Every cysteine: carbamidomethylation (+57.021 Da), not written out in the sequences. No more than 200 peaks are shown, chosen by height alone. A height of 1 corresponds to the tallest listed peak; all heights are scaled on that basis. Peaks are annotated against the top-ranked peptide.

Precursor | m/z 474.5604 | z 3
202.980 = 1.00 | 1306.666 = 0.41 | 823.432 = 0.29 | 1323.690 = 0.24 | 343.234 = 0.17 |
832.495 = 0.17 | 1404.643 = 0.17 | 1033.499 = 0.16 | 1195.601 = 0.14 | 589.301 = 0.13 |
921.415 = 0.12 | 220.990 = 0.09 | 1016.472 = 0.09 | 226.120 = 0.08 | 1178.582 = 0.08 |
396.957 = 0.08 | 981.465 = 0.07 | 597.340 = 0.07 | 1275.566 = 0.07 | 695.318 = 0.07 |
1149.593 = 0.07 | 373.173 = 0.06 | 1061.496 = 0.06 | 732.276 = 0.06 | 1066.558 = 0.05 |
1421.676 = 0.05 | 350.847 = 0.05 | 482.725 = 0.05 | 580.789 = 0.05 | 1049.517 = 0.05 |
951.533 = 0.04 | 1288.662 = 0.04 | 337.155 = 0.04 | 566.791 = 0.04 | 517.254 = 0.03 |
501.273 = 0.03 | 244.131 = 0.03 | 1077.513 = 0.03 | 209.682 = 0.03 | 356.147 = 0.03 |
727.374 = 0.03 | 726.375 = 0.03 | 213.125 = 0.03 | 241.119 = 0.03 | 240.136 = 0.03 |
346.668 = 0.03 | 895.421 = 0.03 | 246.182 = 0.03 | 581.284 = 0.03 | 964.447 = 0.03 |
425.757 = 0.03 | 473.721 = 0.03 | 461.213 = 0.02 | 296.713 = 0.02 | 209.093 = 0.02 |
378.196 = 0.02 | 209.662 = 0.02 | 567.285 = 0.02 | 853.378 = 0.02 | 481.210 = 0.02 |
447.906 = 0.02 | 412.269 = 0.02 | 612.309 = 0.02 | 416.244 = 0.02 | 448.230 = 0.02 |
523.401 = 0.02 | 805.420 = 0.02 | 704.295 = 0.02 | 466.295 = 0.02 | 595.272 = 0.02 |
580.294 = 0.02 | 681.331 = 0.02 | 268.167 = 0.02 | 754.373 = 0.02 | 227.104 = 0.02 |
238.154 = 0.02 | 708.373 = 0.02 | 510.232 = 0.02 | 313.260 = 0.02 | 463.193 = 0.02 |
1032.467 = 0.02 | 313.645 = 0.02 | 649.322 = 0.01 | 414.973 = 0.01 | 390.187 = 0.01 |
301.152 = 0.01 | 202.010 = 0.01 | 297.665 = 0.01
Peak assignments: 246.182 y2 +VK | 343.234 y3 +P | 510.232 y4 +S(+79.97) | 695.318 y6 +GQ | 921.415 y8 +PE | 461.213 y8^2+ | 1049.517 y9 +K | 373.173 b3 +KED | 501.273 b4 +K | 727.374 b6 +PE | 1275.566 b11 | 597.340 y6-H3PO4 | 726.375 y7-H3PO4 | 823.432 y8-H3PO4 | 951.533 y9-H3PO4 | 1032.467 y9-NH3 | 1066.558 y10-H3PO4 | 1195.601 y11-H3PO4 | 240.136 b2-H2O | 241.119 b2-NH3 | 356.147 b3-NH3 | 895.421 b8-NH3 | 981.465 b9-H3PO4 | 589.301 b11-H3PO4^2+ | 1421.676 precursor
Ranked matches: {"KEDKPEGQS(+79.97)PVK": "confident"}
Chemical formula: C57H97N16O24P
Precursor error: -0.4 ppm
Bonds covered: 7 of 11
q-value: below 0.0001
Protein: (E3-independent) E2 ubiquitin-conjugating enzyme (UBE2O, Q9C0C9)
Protein positions: 888-899
Organism: Homo sapiens
Residues whose order the peaks leave open: K1-D3, P5-E6, G7-Q8

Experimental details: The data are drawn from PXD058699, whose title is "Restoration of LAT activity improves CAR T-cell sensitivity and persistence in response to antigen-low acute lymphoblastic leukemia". This one is from Homo sapiens. The protein sample was treated with trypsin for digestion. The instrument used was Q Exactive HF-X. The peak lists were processed by MaxQuant, which moves fragments of known charge to their 1+ m/z.